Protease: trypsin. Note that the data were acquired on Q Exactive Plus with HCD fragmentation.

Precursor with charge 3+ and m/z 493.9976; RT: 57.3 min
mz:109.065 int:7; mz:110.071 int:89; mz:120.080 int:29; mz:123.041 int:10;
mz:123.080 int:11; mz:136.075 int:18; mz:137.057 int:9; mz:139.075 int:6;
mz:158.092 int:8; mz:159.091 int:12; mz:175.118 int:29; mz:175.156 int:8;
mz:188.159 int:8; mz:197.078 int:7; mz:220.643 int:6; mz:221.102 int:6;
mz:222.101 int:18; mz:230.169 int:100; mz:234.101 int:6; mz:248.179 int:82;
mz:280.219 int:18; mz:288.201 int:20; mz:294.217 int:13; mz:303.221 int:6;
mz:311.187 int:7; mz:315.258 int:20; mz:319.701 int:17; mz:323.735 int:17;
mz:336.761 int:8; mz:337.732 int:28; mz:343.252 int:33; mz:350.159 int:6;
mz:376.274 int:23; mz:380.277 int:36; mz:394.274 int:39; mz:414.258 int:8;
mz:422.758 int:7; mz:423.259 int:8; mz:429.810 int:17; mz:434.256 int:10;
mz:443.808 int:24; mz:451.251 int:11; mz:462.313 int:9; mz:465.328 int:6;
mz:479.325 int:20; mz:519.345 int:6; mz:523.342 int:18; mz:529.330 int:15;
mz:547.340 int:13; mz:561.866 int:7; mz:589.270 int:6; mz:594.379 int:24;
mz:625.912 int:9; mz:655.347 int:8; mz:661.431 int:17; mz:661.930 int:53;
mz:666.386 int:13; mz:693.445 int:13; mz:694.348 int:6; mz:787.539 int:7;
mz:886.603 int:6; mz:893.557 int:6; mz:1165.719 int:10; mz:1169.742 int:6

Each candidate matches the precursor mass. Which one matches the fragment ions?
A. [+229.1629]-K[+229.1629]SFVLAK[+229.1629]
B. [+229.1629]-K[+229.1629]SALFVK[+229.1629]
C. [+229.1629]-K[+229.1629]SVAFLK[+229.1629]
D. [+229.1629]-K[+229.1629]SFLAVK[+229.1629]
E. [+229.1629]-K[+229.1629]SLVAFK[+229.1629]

E, namely [+229.1629]-K[+229.1629]SLVAFK[+229.1629]. Matched b and y ions by option: 4 for A, 4 for B, 4 for C, 4 for D and 12 for E.

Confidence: confident, 99%
Fragment assignments:
immonium F 120.080
intact tag 230.169
b1++ 294.217
b2++ 337.732
y1 376.274
b3++ 394.274
b4++ 443.808
b5++ 479.325
y2 523.342
y3 594.379
y4 693.445
b3 787.539
b4 886.603
y6 893.557